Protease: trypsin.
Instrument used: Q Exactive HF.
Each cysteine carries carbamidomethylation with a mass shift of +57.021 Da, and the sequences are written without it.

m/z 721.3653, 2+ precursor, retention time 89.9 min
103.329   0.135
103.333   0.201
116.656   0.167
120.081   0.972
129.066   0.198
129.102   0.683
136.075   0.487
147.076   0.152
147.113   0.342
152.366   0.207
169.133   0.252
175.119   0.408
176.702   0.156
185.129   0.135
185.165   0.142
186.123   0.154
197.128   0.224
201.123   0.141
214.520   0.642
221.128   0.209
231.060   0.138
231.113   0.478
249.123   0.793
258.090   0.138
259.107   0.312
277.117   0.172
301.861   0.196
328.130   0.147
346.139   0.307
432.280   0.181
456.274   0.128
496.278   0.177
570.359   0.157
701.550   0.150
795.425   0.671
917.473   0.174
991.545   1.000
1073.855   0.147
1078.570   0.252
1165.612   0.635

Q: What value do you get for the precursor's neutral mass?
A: M = (m/z − 1.00728) × 2 = 1440.716 Da.

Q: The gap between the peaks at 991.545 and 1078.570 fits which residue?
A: The distance between the peaks is 87.025, which fits the residue mass of serine (S), 87.032.

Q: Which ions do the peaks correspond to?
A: y1 +K at 147.113, y4 +LTA at 432.280, y7 +TFD at 795.425, y9 +PV at 991.545, y9(2+) at 496.278, y10 +S at 1078.570, y11 +S at 1165.612, b2 +EF at 277.117, y1-H2O at 129.102, y2-NH3 at 201.123, b2-H2O at 259.107, b3-H2O at 346.139, a2 at 249.123, PV-CO internal at 169.133, PV internal at 197.128, immonium F at 120.081

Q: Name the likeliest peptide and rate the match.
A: EFSSPVTFDLTAK
Confidence: 99%

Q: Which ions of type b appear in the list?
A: b2.

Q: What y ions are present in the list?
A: y1, y4, y7, y9, y10 and y11.

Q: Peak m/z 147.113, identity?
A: The peak at m/z 147.113 is the ion y1, which here means the last residue (K), charge 1+.